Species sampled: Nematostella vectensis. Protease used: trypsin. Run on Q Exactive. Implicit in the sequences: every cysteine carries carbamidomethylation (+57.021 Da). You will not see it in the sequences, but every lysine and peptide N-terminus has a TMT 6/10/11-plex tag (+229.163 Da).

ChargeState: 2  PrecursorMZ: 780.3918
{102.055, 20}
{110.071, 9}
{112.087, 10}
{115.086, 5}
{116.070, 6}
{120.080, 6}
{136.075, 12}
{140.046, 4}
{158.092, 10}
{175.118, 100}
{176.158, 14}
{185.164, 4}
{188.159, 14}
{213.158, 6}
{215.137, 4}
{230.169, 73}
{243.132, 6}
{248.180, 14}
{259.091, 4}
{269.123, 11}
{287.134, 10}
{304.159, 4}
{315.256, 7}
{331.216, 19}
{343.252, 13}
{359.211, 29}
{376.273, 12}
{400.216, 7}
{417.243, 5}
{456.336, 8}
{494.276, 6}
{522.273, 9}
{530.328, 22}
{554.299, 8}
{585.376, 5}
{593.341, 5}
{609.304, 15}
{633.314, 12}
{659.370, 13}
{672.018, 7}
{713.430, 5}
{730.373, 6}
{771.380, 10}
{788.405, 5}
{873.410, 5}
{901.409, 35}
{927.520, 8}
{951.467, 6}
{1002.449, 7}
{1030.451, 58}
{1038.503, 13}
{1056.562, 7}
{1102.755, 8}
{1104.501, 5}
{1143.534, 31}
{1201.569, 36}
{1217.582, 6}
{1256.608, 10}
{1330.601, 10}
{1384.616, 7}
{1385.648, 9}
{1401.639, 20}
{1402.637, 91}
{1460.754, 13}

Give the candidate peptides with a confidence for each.
EYSYEELLER (secure)

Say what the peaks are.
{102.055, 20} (imm(E))
{110.071, 9} (unassigned)
{112.087, 10} (imm(R-NH3))
{115.086, 5} (unassigned)
{116.070, 6} (unassigned)
{120.080, 6} (unassigned)
{136.075, 12} (imm(Y))
{140.046, 4} (unassigned)
{158.092, 10} (y1-NH3+)
{175.118, 100} (y1+)
{176.158, 14} (unassigned)
{185.164, 4} (unassigned)
{188.159, 14} (unassigned)
{213.158, 6} (unassigned)
{215.137, 4} (internal-EL-CO)
{230.169, 73} (tag ion)
{243.132, 6} (internal-EL)
{248.180, 14} (unassigned)
{259.091, 4} (internal-EE)
{269.123, 11} (unassigned)
{287.134, 10} (y2-NH3+)
{304.159, 4} (y2+)
{315.256, 7} (unassigned)
{331.216, 19} (a1+)
{343.252, 13} (unassigned)
{359.211, 29} (b1+)
{376.273, 12} (unassigned)
{400.216, 7} (y3-NH3+)
{417.243, 5} (y3+)
{456.336, 8} (unassigned)
{494.276, 6} (a2+)
{522.273, 9} (b2+)
{530.328, 22} (y4+)
{554.299, 8} (unassigned)
{585.376, 5} (unassigned)
{593.341, 5} (unassigned)
{609.304, 15} (b3+)
{633.314, 12} (unassigned)
{659.370, 13} (y5+)
{672.018, 7} (unassigned)
{713.430, 5} (unassigned)
{730.373, 6} (unassigned)
{771.380, 10} (precursor-H2O++)
{788.405, 5} (y6+)
{873.410, 5} (a5+)
{901.409, 35} (b5+)
{927.520, 8} (unassigned)
{951.467, 6} (y7+)
{1002.449, 7} (a6+)
{1030.451, 58} (b6+)
{1038.503, 13} (y8+)
{1056.562, 7} (unassigned)
{1102.755, 8} (unassigned)
{1104.501, 5} (unassigned)
{1143.534, 31} (b7+)
{1201.569, 36} (y9+)
{1217.582, 6} (unassigned)
{1256.608, 10} (b8+)
{1330.601, 10} (unassigned)
{1384.616, 7} (unassigned)
{1385.648, 9} (b9+)
{1401.639, 20} (unassigned)
{1402.637, 91} (unassigned)
{1460.754, 13} (unassigned)

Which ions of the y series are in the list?
y1, y2, y3, y4, y5, y6, y7, y8 and y9.

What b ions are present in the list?
b1, b2, b3, b5, b6, b7, b8 and b9.

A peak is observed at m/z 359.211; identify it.
The ion observed at m/z 359.211 is b1+. It represents the first residue (E), charge 1+.

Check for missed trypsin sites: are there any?
There are none.